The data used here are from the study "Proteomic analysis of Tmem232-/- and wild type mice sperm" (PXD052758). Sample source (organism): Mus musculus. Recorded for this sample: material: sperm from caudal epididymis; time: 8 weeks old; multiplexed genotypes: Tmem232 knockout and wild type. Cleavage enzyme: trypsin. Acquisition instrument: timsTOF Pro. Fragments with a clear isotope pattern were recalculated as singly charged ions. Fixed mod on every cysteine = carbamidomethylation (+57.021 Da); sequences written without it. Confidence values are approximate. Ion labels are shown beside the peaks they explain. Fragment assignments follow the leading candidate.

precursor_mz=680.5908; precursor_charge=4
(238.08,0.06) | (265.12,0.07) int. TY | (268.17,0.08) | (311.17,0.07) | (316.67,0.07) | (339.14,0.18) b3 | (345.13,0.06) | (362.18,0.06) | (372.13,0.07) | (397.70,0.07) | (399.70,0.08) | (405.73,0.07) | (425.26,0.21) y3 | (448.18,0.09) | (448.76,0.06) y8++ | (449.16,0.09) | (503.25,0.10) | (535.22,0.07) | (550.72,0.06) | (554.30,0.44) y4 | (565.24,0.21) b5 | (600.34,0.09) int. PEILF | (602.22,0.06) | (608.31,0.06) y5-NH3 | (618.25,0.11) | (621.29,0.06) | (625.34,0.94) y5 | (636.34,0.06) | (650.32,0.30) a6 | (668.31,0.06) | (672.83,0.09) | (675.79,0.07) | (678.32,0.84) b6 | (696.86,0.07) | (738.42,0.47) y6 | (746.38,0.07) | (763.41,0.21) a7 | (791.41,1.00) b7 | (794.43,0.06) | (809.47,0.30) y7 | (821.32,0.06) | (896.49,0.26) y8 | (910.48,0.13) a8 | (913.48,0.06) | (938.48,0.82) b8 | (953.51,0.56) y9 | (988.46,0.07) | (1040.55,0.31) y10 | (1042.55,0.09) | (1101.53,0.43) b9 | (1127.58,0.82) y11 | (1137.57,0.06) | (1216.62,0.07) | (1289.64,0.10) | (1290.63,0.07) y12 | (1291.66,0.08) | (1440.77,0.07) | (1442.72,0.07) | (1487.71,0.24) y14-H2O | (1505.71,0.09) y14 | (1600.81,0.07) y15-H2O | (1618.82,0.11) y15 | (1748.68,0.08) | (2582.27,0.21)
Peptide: SNHPEILFYLNTYSSGSAIAEHLR (0.99)
Mass error: -2.2 ppm; Explained intensity: 77%; Backbone bonds with an ion: 17 of 23; Protein: Collagen alpha-5(VI) chain (Col6a5, A6H584); Location: 891-914; Specificity: one end was not made by the enzyme; Residues whose order the peaks leave open: S1-H3, P4-E5, N11-T12, H22-R24